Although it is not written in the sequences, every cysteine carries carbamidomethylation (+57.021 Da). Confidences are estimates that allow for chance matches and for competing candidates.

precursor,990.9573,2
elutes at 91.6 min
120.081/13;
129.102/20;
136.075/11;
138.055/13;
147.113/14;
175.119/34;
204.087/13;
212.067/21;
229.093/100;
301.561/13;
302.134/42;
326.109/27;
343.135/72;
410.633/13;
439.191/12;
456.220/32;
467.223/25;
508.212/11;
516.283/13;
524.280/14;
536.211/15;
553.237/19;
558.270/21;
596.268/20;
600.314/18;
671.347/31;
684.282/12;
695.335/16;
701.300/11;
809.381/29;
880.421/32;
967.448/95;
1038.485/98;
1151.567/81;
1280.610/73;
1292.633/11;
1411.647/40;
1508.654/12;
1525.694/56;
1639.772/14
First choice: NNNLNMELASANVEYER 0.99
Modified residues: none; Elemental formula: C81H129N25O31S; Calculated monoisotopic mass: 1979.9007 Da; Precursor mass error: -0.3 ppm; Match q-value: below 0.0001; Protein match: Rootletin-like coiled-coil domain-containing protein (DPMN_119769, A0A9D4GJU7); Residues: 988-1004; Observed mass: 1979.900 Da; Order not fixed by the main ion series: Y15-E16
Labelled peaks: 175.119 = y1 +R; 467.223 = y3 +YE; 596.268 = y4 +E; 695.335 = y5 +V; 809.381 = y6 +N; 880.421 = y7 +A; 967.448 = y8 +S; 1038.485 = y9 +A; 1151.567 = y10 +L; 1280.610 = y11 +E; 1411.647 = y12 +M; 1525.694 = y13 +N; 229.093 = b2 +NN; 343.135 = b3 +N; 456.220 = b4 +L; 701.300 = b6 +NM; 1508.654 = y13-NH3; 212.067 = b2-NH3; 326.109 = b3-NH3; 439.191 = b4-NH3; 553.237 = b5-NH3; 684.282 = b6-NH3; 136.075 = imm(Y)

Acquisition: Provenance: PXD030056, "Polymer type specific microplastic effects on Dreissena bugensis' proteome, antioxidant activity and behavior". Organism of origin: Dreissena rostriformis bugensis. Experimental condition: material: digestive gland. The sample was digested using trypsin. The spectra were recorded on Q Exactive HF-X.